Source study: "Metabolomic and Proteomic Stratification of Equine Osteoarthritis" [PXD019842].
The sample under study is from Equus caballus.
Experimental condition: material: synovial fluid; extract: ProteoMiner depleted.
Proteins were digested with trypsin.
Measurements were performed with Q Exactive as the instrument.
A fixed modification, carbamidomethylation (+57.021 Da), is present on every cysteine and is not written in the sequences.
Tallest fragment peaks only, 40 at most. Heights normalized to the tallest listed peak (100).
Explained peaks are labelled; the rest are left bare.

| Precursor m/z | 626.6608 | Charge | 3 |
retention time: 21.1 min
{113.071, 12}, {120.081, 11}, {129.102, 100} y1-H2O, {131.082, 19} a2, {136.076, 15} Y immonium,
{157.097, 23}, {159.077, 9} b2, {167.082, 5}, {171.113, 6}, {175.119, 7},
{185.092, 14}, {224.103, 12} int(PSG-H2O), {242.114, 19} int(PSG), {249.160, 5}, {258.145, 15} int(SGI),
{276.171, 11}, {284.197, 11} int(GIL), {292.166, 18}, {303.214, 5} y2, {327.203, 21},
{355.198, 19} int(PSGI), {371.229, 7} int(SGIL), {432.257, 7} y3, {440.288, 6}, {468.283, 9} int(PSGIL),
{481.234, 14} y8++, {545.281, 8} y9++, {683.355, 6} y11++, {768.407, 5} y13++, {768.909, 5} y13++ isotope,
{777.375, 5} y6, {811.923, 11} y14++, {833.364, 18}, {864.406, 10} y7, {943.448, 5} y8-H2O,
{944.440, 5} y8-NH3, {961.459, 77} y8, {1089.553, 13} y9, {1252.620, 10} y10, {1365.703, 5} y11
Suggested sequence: GTPSGILYKPSSEEERK, probability 0.99
Modifications: none | From protein: CD5 molecule like (CD5L, A0A9L0TP99) | Location: 114-130 | Taxon: Equus caballus | Stretches of unproven order: G1-T2, G5-I6, S12-E14, R16-K17